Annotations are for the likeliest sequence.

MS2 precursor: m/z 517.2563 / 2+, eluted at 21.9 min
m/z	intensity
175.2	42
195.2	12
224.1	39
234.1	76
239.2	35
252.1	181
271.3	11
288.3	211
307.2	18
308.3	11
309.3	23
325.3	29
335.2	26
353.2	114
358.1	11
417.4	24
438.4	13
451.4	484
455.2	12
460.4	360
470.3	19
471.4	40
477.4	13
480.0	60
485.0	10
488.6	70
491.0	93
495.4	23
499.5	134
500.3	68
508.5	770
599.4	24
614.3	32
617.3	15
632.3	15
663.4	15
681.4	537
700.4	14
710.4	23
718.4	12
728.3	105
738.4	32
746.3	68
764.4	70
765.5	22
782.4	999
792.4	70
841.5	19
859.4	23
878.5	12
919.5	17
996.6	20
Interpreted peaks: 175.2 y1, 224.1 a3, 234.1 b3-H2O, 252.1 b3, 288.3 y2, 325.3 a4, 335.2 b4-H2O, 353.2 b4, 417.4 y3, 451.4 y7-H2O(2+), 460.4 y7(2+), 500.3 y4-H2O, 508.5 parent-H2O(2+), 599.4 b6-H2O, 617.3 b6, 681.4 y5, 728.3 b7-H2O, 746.3 b7, 764.4 y6-H2O, 765.5 y6-H2O+i, 782.4 y6, 859.4 b8
Peptide: GGHTYTEIR, probability 99%
Mods: none
Chemical formula: C44H68N14O15
Theoretical neutral mass: 1032.4989 Da
Mass error: -0.8 ppm
Bond coverage: 6 of 8

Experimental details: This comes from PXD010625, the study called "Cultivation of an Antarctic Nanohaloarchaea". Recorded for this sample: run type: fraction series; organism: Candidatus Nanohaloarchaeum antarcticus with Halorubrum lacusprofundi (enrichment co-culture); material: cells (whole cell protein extract); extract: SDS-PAGE gel slice, in-gel trypsin digest; fraction: gel slice 95-175 kDa. Cleaved with trypsin. Note that the instrument was Orbitrap Fusion Lumos. Fragment m/z values are accurate only to about 0.5.